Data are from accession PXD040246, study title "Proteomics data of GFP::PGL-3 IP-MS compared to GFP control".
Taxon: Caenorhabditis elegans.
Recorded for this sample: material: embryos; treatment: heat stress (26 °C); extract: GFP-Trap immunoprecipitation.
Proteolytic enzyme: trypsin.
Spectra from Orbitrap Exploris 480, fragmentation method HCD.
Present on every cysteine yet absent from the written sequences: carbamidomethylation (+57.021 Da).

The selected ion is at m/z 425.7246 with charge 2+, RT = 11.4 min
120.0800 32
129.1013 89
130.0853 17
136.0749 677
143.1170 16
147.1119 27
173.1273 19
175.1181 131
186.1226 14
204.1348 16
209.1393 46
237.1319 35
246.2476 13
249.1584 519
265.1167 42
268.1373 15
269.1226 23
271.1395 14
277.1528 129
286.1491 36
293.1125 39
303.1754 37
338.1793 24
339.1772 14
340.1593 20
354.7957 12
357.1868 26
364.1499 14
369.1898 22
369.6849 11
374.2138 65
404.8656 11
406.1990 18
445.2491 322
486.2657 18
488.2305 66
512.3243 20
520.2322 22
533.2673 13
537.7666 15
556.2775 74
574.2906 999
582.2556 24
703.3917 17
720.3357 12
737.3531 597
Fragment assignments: 175.12 [y1], 303.18 [y2], 374.21 [y3], 445.25 [y4], 574.29 [y5], 737.35 [y6], 277.15 [b2], 406.20 [b3], 286.15 [y2-NH3], 357.19 [y3-NH3], 556.28 [y5-H2O], 249.16 [a2], 265.12 [int(YE-CO)], 271.14 [int(AAQ)], 293.11 [int(YE)], 364.15 [int(YEA)], 136.07 [imm Y]
Candidates:
- IYEAAQR [very strong, 99%]
Modified residues: none
Explained intensity: 85%
Bond coverage: 6 of 6
Protein's organism: Caenorhabditis elegans
Measured neutral mass: 849.435 Da